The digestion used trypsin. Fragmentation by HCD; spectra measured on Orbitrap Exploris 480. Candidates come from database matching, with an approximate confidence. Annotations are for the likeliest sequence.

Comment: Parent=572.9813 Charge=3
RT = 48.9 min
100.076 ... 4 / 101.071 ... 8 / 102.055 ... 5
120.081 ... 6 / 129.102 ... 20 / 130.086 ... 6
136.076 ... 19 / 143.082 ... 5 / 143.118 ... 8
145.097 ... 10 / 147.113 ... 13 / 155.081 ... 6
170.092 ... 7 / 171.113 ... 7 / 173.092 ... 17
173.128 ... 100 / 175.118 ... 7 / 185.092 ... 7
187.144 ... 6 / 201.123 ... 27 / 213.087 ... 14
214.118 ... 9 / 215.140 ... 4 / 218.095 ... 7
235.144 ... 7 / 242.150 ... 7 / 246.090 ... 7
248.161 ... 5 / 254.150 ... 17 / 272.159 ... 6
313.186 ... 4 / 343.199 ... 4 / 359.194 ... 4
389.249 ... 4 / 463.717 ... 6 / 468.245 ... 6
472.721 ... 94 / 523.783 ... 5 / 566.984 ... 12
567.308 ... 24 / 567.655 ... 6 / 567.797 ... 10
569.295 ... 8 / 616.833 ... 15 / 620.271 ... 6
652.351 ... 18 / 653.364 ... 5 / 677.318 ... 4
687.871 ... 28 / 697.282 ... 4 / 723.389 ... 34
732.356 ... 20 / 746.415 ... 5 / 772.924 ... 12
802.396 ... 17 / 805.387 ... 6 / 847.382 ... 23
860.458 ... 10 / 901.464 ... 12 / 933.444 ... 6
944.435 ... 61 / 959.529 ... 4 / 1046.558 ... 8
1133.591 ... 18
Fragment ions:
m/z 723.389: y14++
m/z 687.871: y13++
m/z 652.351: y12++
m/z 1133.591: y10
m/z 254.150: b3-H2O
m/z 173.092: b2
m/z 616.833: y11++
m/z 772.924: y15++
m/z 860.458: y7
m/z 145.097: a2
m/z 214.118: int(AAA)
m/z 1046.558: y9
m/z 175.118: y1
m/z 242.150: int(VAA)
m/z 155.081: b2-H2O
m/z 272.159: b3
m/z 523.783: y9++
m/z 653.364: b8-H2O
m/z 746.415: y6
m/z 343.199: b4
m/z 313.186: int(VAAA)
m/z 959.529: y8
m/z 389.249: y3
Candidate: ATVAAAVSSVNNKDLTR
Certainty: almost certain, 99%
Other possibilities: none in contention
Theoretical neutral mass: 1715.9166 Da; Neutral mass: 1715.922 Da
Likely also present: TVPDYTGYTK (2+), giving y1 147.113, b2 201.123, y2 248.161, y4 468.245, y5 569.295, b6 677.318, y6 732.356, y7 847.382, y8 944.435